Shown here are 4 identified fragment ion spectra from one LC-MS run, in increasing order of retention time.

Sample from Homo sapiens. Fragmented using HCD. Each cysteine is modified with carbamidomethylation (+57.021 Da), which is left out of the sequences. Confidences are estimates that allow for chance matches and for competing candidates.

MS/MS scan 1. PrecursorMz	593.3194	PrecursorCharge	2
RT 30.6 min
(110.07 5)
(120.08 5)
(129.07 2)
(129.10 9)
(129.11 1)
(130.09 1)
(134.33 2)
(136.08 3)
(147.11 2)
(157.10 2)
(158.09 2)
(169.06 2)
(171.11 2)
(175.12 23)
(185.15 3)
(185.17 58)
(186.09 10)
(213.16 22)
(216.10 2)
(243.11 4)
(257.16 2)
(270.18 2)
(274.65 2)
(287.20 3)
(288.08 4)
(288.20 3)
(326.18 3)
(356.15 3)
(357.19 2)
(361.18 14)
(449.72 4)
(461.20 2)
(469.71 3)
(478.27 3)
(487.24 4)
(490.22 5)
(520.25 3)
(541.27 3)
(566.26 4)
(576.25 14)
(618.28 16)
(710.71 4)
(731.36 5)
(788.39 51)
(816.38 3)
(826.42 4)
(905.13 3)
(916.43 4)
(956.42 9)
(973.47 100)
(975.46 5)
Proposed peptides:
1) LVGQGLQEGER (0.99)
Modified residues: none; Source protein: Adenosine deaminase (ADA, P00813); Taxon: Homo sapiens
Peak labels:
973.47 y9
185.17 a2
788.39 y7
175.12 y1
213.16 b2
618.28 y5
361.18 y3
186.09 int(GQ)
129.10 int(VG-CO)
490.22 y4
731.36 y6
916.43 y8
449.72 y8-H2O++
243.11 int(GQG)
487.24 y9++
270.18 b3
157.10 int(VG)
158.09 y1-NH3
171.11 int(GL)

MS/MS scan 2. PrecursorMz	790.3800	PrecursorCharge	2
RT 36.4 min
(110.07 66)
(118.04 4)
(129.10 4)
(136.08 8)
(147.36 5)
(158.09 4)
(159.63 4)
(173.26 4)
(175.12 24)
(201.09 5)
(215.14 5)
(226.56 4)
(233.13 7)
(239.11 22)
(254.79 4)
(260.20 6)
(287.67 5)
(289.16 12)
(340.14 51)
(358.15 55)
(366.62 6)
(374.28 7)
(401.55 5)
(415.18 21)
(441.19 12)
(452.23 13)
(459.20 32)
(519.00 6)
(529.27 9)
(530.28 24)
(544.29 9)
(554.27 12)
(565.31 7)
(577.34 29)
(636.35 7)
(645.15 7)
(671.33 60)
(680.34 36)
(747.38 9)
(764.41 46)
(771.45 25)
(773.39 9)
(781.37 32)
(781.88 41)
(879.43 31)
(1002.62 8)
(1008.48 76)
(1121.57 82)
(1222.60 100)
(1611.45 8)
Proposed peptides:
1) GYHTLEDQALYNR (0.99)
Modified residues: none; Source protein: Adenosine deaminase (ADA, P00813); Taxon: Homo sapiens
Peak labels:
1222.60 y10
1121.57 y9
1008.48 y8
110.07 imm. H
671.33 y11-H2O++
358.15 b3
340.14 b3-H2O
764.41 y6
781.88 p-H2O++ 13C
680.34 y11++
459.20 b4
781.37 p-H2O++
879.43 y7
175.12 y1
239.11 int(HT)
452.23 y3
289.16 y2
441.19 b4-H2O
554.27 b5-H2O
747.38 y6-NH3
136.08 imm. Y
565.31 y4
636.35 y5
215.14 int(TL)
158.09 y1-NH3

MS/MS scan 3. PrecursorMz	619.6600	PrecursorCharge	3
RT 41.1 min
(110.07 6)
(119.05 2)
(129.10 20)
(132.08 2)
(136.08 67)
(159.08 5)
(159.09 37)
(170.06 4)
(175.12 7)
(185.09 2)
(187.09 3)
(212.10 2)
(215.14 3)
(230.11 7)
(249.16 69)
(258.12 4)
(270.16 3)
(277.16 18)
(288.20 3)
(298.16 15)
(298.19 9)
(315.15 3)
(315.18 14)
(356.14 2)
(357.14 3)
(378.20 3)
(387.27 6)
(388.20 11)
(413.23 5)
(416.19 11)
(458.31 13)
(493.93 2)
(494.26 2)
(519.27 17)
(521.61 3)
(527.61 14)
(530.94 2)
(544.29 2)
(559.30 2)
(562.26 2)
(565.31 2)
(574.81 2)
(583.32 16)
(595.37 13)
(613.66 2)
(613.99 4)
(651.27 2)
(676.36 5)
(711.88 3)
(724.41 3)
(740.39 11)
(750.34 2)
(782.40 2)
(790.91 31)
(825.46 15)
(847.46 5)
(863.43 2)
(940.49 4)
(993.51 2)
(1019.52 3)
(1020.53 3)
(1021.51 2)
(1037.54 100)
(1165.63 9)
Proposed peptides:
1) YLTGAWKPDTEHAVIR (0.99)
Modified residues: none; Source protein: Adenosine deaminase (ADA, P00813); Taxon: Homo sapiens
Peak labels:
1037.54 y9
249.16 a2
136.08 imm. Y
159.09 imm. W
790.91 y14++
277.16 b2
519.27 y9++
583.32 y10++
825.46 y7
315.18 int(WK)
527.61 y14+++
458.31 y4
595.37 y5
416.19 int(TGAW)
740.39 y13++
298.19 y5++
1165.63 y10
230.11 int(TGA)
175.12 y1
110.07 imm. H
387.27 y3
676.36 y11++
159.08 int(TG)
413.23 y7++
847.46 y15++
940.49 y8
613.99 p-H2O+++ 13C
258.12 int(AW)
724.41 y6
1020.53 y9-H2O 13C
315.15 int(GAW)
288.20 y2
711.88 y12++
378.20 b3
1019.52 y9-H2O
215.14 int(LT)
565.31 y15+++
782.40 y14-NH3++
494.26 y13+++ 13C
651.27 int(PDTEHA)
212.10 int(TGA-H2O)
574.81 y10-NH3++
493.93 y13+++
613.66 p-H2O+++

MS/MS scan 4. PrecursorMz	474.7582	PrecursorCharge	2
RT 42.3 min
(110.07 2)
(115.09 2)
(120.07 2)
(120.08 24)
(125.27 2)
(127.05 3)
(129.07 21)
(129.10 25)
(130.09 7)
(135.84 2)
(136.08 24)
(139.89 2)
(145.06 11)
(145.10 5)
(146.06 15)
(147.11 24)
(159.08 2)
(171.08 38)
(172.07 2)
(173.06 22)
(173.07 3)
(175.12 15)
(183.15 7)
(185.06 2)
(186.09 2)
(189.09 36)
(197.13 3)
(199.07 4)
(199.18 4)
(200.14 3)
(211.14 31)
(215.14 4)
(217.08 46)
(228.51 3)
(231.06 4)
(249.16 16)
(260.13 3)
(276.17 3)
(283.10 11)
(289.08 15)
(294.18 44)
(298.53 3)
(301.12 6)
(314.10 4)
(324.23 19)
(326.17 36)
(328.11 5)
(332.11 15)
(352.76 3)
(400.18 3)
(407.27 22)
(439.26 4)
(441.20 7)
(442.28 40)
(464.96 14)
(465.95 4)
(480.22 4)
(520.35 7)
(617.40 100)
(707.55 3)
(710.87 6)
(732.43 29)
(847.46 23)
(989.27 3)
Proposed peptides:
1) TDDPLIFK (0.99)
Modified residues: none; Source protein: Adenosine deaminase (ADA, P00813); Taxon: Homo sapiens
Peak labels:
617.40 y5
217.08 b2
294.18 y2
189.09 a2
326.17 int(DPL)
211.14 int(PL)
732.43 y6
129.10 y1-H2O
147.11 y1
120.08 imm. F
847.46 y7
407.27 y3
324.23 int(PLI)
332.11 b3
520.35 y4
441.20 int(DDPL)
183.15 int(PL-CO)
130.09 y1-NH3
328.11 int(DDP)
231.06 int(DD)
314.10 b3-H2O
199.07 b2-H2O
439.26 int(DPLI)
276.17 y2-H2O